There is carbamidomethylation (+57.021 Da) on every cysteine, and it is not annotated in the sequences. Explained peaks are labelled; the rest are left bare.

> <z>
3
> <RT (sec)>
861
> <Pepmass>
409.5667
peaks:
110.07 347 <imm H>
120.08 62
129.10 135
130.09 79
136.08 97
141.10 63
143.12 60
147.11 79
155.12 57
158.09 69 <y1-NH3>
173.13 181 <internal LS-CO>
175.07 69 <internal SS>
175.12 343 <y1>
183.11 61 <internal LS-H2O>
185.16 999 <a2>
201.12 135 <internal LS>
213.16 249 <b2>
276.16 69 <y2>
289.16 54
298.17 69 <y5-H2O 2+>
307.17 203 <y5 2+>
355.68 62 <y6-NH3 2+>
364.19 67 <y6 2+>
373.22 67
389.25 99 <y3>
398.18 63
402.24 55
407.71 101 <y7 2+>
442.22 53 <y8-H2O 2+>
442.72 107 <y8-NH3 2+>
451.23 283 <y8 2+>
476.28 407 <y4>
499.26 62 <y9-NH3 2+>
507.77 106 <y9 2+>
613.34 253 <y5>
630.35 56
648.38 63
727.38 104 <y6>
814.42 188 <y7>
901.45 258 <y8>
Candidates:
* LVLSSNHSLTR 99%
Modified residues: none; Elemental formula: C52H91N17O17; Theoretical neutral mass: 1225.6779 Da; Bond coverage: 9 of 10; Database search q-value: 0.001; Species: Mus musculus; Measured neutral mass: 1225.678 Da; Cleavage: one end was not made by the enzyme

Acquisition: The sample was sourced from Mus musculus. The peptides result from digestion with trypsin. Note that the data were acquired on Q Exactive HF with HCD fragmentation.